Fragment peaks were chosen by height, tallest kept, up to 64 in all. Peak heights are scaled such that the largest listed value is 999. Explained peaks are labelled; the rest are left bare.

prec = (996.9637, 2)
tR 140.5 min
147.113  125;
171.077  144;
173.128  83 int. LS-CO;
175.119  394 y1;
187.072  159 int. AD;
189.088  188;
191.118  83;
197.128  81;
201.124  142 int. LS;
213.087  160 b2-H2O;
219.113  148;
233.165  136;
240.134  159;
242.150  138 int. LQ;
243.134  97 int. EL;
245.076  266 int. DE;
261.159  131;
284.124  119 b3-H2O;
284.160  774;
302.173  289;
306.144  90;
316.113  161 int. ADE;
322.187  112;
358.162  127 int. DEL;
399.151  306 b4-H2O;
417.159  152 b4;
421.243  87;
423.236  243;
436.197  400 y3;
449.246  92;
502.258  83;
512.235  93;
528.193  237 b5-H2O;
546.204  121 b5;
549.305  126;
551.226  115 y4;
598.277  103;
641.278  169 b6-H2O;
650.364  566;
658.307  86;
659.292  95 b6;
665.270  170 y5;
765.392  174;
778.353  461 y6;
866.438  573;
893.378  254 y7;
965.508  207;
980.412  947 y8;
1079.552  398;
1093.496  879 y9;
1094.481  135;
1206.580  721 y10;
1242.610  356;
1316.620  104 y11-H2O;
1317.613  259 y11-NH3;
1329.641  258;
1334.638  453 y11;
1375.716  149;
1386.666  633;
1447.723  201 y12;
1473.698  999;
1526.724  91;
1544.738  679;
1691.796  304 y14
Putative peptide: ETADELQLLSDLNDTC[+57.0215]R, firm, 99%
Mods: carbamidomethylation on C16 | Chemical formula: C80H133N23O34S | Calculated monoisotopic mass: 1991.9106 Da | Precursor error: +1.1 ppm | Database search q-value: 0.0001 | Protein: TOM1-like protein 2 (tmyb-1, Q95QX5)

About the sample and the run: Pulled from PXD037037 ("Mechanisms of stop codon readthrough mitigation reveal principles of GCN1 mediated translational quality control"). The study covers Caenorhabditis elegans and Homo sapiens. Proteolysis was carried out with trypsin. Fragmentation was carried out by HCD, with Q Exactive HF as the instrument.